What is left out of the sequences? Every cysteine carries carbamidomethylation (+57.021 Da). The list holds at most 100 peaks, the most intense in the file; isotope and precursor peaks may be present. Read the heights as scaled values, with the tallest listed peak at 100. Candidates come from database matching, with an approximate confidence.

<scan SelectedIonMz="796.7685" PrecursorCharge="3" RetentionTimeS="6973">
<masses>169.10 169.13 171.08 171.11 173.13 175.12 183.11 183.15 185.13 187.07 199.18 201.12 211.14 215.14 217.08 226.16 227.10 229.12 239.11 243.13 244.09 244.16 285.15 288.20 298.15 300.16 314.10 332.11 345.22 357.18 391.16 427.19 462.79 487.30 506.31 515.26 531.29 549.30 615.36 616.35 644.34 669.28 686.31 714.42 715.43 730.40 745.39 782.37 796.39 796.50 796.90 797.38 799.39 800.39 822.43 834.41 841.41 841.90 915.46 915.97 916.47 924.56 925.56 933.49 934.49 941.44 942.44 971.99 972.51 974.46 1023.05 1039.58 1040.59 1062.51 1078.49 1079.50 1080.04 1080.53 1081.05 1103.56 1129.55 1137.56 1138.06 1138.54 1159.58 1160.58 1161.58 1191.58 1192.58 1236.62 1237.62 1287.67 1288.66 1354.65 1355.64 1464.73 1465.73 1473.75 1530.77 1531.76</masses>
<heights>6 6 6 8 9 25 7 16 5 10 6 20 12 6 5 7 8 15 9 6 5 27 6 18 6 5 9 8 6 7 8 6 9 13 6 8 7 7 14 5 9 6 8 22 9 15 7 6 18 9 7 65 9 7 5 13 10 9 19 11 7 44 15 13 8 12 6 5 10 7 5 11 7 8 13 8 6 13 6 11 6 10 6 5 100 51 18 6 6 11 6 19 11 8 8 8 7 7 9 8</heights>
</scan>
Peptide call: ALLAHIDTTGGEGLDPIVQAAVAR (99%)
Modified residues: none
Theoretical neutral mass: 2387.2809 Da
Mass error: +1.2 ppm
Share of listed intensity explained: 21%
Bonds covered: 10 of 23
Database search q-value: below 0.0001
From protein: NAD-dependent formate dehydrogenase delta subunit (fdsD, Q1LQY3)
Location: 45-68
Matched peaks: 175.12: y1, 185.13: b2, 244.09: int. GGE, 300.16: int. EGL, 345.22: y3, 357.18: int. GEGL, 462.79: y9(2+), 487.30: y5, 506.31: b5, 615.36: y6, 714.42: y7, 715.43: y7 iso1, 924.56: y9, 925.56: y9 iso1, 933.49: y19-NH3(2+), 1039.58: y10, 1040.59: y10 iso1, 1236.62: b13, 1237.62: b13 iso1, 1464.73: b15, 1465.73: b15 iso1
Further peaks fit a co-eluting peptide: LSDAQGNLIEESDEPMVYLHGGYDGTFPK (4+), giving 201.12: b2, 244.16: y2, 549.30: y5, 686.31: b7, 799.39: b8, 941.44: y9, 1078.49: y10, 1191.58: y11, 1354.65: y12

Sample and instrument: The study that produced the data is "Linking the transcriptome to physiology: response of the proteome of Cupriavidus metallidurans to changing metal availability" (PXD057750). The sample was taken from Cupriavidus metallidurans CH34. The sample: medium: Tris-buffered mineral salt medium with sodium gluconate. The proteins had been digested by trypsin. Instrument and fragmentation method: Orbitrap Exploris 480, HCD.